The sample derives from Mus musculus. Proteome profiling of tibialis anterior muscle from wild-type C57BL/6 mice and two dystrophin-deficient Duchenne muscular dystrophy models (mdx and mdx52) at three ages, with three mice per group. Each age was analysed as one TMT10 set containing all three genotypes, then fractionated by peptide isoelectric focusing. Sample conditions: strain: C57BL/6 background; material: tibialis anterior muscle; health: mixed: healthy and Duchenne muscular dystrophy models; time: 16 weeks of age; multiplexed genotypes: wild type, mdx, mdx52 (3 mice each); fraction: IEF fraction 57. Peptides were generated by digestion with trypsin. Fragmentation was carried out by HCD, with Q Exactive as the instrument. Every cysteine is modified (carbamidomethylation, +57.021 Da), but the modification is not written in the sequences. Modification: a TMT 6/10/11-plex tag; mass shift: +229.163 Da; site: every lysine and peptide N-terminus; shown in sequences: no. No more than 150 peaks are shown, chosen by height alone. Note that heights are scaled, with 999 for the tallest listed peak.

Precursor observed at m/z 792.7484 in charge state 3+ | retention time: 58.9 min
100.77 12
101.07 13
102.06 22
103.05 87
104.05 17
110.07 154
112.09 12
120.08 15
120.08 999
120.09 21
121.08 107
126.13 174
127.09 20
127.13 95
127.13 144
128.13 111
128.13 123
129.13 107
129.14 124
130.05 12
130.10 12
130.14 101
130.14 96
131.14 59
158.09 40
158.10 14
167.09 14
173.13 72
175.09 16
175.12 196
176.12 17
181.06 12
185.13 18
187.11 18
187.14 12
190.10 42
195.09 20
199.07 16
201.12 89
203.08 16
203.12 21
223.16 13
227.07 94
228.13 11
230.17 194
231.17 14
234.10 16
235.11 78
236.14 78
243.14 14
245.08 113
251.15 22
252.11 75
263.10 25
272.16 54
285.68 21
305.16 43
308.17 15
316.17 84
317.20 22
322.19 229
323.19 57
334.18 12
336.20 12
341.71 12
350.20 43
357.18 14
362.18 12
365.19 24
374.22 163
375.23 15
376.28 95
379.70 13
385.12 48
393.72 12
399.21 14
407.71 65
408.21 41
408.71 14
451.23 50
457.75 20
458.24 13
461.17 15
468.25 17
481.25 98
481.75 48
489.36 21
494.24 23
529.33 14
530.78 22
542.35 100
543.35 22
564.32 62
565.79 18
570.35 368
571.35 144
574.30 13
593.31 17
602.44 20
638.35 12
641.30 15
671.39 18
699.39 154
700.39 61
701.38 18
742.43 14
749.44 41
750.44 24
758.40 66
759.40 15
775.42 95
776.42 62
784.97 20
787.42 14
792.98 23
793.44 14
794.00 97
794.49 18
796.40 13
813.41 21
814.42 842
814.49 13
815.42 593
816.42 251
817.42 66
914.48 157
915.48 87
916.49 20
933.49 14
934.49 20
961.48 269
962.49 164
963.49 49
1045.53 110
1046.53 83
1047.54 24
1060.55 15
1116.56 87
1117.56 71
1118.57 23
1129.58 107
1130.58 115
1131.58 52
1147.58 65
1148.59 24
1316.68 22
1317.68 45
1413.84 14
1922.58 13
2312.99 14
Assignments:
- imm. E, 102.06
- imm. M, 104.05
- imm. H, 110.07
- imm. R-NH3, 112.09
- imm. F, 120.08
- imm. F isotope, 121.08
- reporter ion, 126.13
- reporter ion, 127.13
- reporter ion, 127.13
- reporter ion, 128.13
- reporter ion, 128.13
- reporter ion, 129.13
- reporter ion, 129.14
- reporter ion, 130.14
- reporter ion, 130.14
- reporter ion, 131.14
- y1-NH3, 158.09
- internal-GH-CO, 167.09
- internal-SL-CO, 173.13
- internal-AM-CO, 175.09
- y1, 175.12
- y1 isotope, 176.12
- internal-LA, 185.13
- internal-VS, 187.11
- internal-GH, 195.09
- internal-SL, 201.12
- internal-AM, 203.08
- internal-HL-CO, 223.16
- internal-ED-H2O, 227.07
- whole tag, 230.17
- whole tag isotope, 231.17
- internal-DF-CO, 235.11
- internal-LE, 243.14
- internal-ED, 245.08
- internal-HL, 251.15
- internal-GGH, 252.11
- internal-DF, 263.10
- internal-SLA, 272.16
- y2-NH3, 305.16
- internal-GHL, 308.17
- internal-FVS-H2O, 316.17
- b1, 317.20
- y2, 322.19
- y2 isotope, 323.19
- internal-FVS, 334.18
- internal-GGHL, 365.19
- b2, 374.22
- b2 isotope, 375.23
- y6^2, 379.70
- y7-H2O^2, 399.21
- y3, 451.23
- y8^2, 457.75
- y8^2 isotope, 458.24
- a4, 542.35
- a4 isotope, 543.35
- y4, 564.32
- b4, 570.35
- b4 isotope, 571.35
- a5, 671.39
- b5, 699.39
- b5 isotope, 700.39
- y5, 701.38
- y6, 758.40
- y6 isotope, 759.40
- b6-H2O, 796.40
- b6, 814.42
- b6 isotope, 815.42
- b6 2nd isotope, 816.42
- b6 3rd isotope, 817.42
- y8, 914.48
- y8 isotope, 915.48
- y8 2nd isotope, 916.49
- a7, 933.49
- b7, 961.48
- b7 isotope, 962.49
- b7 2nd isotope, 963.49
- y9, 1045.53
- y9 isotope, 1046.53
- b8, 1060.55
- y10, 1116.56
- y10 isotope, 1117.56
- y10 2nd isotope, 1118.57
- b9-H2O, 1129.58
- b9-H2O isotope, 1130.58
- b9-H2O 2nd isotope, 1131.58
- b9, 1147.58
- b9 isotope, 1148.59
- y12, 1316.68
Matches:
1) SGPVEDFVSLAMVGGHLEFR (99%)
Modified residues: only the fixed ones | Explained intensity: 83% | Order not fixed by the main ion series: P3-V4, V13-G14